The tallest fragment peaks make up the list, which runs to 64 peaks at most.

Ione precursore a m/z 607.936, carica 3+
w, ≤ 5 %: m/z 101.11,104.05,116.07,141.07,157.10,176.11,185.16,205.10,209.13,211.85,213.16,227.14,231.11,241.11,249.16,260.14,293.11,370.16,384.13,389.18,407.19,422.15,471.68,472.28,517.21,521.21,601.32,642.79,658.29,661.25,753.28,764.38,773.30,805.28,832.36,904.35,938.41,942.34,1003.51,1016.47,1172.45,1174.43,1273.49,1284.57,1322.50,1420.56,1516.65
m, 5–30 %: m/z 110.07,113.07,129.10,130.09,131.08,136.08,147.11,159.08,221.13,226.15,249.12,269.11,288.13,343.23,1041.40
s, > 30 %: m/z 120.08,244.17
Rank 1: GTFTMHMDHYEEVPK
How sure: 99%
Alternative assignments: none in contention
Calculated monoisotopic mass: 1820.7862 Da | Explained intensity: 81% | Bonds covered: 11 of 14 | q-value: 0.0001 | Protein: Elongation factor G (fusA, P80868) | Protein positions: 665-679 | Measured neutral mass: 1820.786 Da | Residues whose order the peaks leave open: G1-T2, H6-M7, D8-H9
Peaks accounted for: 147.11 = y1 +K; 244.17 = y2 +P; 343.23 = y3 +V; 472.28 = y4 +E; 601.32 = y5 +E; 764.38 = y6 +Y; 1016.47 = y8 +DH; 1284.57 = y10 +HM; 642.79 = y10 2+; 1516.65 = y12 +TM; 832.36 = y13 2+ +F; 159.08 = b2 +GT; 407.19 = b4 +FT; 129.10 = y1-H2O; 130.09 = y1-NH3; 226.15 = y2-H2O; 227.14 = y2-NH3; 141.07 = b2-H2O; 288.13 = b3-H2O; 389.18 = b4-H2O; 131.08 = a2; 221.13 = int. TF-CO; 231.11 = int. TF-H2O; 241.11 = int. MH-CO; 249.12 = int. TF; 269.11 = int. MH; 293.11 = int. YE; 370.16 = int. TMH; 384.13 = int. HMD; 422.15 = int. YEE; 101.11 = immonium K; 104.05 = immonium M; 110.07 = immonium H; 120.08 = immonium F; 136.08 = immonium Y

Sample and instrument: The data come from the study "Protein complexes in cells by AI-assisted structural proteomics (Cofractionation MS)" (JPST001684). The sample under study is from Bacillus subtilis subsp. subtilis str. 168. Recorded for this sample: strain: 168. Digestion was done with trypsin. The data come from Q Exactive.